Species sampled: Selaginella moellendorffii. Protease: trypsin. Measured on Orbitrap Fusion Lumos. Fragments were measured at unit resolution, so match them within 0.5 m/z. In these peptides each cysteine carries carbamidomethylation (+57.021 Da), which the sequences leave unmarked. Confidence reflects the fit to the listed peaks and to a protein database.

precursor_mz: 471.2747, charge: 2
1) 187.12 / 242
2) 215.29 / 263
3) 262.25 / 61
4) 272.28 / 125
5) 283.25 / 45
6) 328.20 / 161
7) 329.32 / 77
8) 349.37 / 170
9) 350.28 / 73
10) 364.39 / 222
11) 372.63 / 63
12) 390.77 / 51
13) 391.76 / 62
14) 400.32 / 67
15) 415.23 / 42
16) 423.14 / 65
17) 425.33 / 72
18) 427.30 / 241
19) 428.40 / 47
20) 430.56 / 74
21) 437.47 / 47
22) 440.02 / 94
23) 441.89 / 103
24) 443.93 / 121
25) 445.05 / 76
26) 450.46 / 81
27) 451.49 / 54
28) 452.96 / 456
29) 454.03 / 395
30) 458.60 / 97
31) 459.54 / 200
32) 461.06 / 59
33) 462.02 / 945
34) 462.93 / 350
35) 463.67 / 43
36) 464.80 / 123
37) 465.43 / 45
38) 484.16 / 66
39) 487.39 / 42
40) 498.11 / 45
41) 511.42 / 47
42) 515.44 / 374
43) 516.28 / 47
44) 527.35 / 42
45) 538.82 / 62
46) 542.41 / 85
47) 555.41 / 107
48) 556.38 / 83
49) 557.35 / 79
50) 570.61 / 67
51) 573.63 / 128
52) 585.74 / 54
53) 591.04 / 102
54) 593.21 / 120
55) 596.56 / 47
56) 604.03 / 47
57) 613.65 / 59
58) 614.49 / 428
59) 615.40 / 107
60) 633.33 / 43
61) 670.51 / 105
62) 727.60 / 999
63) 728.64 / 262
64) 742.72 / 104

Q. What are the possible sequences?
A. TIIVDAPGR, 95%

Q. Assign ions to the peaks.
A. 727.60 y7; 462.02 precursor-18^2; 614.49 y6; 515.44 y5; 215.29 b2; 728.64 y7 13C; 187.12 a2; 427.30 b4; 364.39 y7^2; 328.20 b3; 615.40 y6 13C; 542.41 b5; 400.32 y4; 613.65 b6; 516.28 y5 13C; 428.40 b4 13C

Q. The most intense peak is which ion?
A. m/z 727.60, ion y7, the last 7 residues (IVDAPGR), charge 1+.

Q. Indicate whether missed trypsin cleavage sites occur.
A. The peptide contains none.

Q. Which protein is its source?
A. Phospholipase D (SELMODRAFT_267774, D8RUM2), residues 340 to 348 (not unique: other genes encoding it, 1).

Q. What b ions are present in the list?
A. b2, b3, b4, b5 and b6.